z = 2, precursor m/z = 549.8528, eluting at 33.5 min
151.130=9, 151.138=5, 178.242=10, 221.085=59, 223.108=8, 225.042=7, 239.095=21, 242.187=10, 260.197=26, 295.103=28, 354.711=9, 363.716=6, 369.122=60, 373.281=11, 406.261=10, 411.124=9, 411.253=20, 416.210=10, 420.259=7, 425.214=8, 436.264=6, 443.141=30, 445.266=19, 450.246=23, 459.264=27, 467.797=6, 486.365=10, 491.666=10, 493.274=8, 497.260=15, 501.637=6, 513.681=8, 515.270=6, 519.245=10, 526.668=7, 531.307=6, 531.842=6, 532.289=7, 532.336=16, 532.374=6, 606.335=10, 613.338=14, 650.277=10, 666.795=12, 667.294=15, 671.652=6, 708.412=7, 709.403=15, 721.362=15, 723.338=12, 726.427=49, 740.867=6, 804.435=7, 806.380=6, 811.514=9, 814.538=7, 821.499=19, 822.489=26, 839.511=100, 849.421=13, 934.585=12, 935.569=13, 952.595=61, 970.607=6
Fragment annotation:
839.511	b7
952.595	b8
726.427	b6
822.489	b7-NH3
260.197	y2
411.253	b7-H2O²⁺
821.499	b7-H2O
709.403	b6-NH3
613.338	b5
935.569	b8-NH3
934.585	b8-H2O
373.281	y3
486.365	y4
242.187	y2-H2O
354.711	b6-H2O²⁺
811.514	a7
420.259	b7²⁺
708.412	b6-H2O
814.538	y7
467.797	b8-H2O²⁺
363.716	b6²⁺
Proposed peptide: QRQSILILK [99%]
Modified residues: none
Precursor error: -0.9 ppm
Bonds covered: 5 of 8
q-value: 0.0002
Stretches of unproven order: Q1-R2, Q3-I5

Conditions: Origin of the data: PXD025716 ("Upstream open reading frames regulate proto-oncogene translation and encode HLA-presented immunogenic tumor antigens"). The sample is from Homo sapiens. Conditions of this sample: material: CD34-enriched hematopoietic progenitor cells from mobilized blood; clinical group: benign (no hematological malignancy); extract: HLA class I peptides (W6/32 immunoaffinity); method: nano-LC-MS/MS, Orbitrap Fusion Lumos, CID, positive. Which protease was used? None; the peptides were measured undigested. Frag. method: CID.